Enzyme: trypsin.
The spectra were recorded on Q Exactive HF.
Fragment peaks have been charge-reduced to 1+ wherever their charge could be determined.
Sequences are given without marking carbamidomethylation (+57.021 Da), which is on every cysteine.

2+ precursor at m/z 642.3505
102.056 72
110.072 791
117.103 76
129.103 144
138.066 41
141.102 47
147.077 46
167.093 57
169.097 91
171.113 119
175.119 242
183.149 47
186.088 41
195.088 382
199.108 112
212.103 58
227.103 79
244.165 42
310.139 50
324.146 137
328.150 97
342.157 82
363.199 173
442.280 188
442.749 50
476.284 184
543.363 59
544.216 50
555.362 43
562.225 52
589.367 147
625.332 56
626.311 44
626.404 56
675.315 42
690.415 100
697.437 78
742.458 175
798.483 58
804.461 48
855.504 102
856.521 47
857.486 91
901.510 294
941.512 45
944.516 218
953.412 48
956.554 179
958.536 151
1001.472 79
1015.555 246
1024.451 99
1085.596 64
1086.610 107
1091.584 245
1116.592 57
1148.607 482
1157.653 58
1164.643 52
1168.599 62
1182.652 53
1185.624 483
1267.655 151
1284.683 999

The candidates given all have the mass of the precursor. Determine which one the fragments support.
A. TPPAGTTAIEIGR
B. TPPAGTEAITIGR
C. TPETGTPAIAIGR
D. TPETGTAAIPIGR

D

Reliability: 99%
Ions assigned: 1091.584 b(12)-H2O+; 175.119 y(1)+; 442.280 y(4)+; 956.554 y(10)+; 171.113 a(2)+; 199.108 b(2)+; 855.504 y(9)+; 328.150 b(3)+; 697.437 y(7)+; 102.056 E immonium; 1085.596 y(11)+; 798.483 y(8)+; 626.404 y(6)+; 1182.652 y(12)+; 1164.643 y(12)-H2O+; 310.139 b(3)-H2O+; 555.362 y(5)+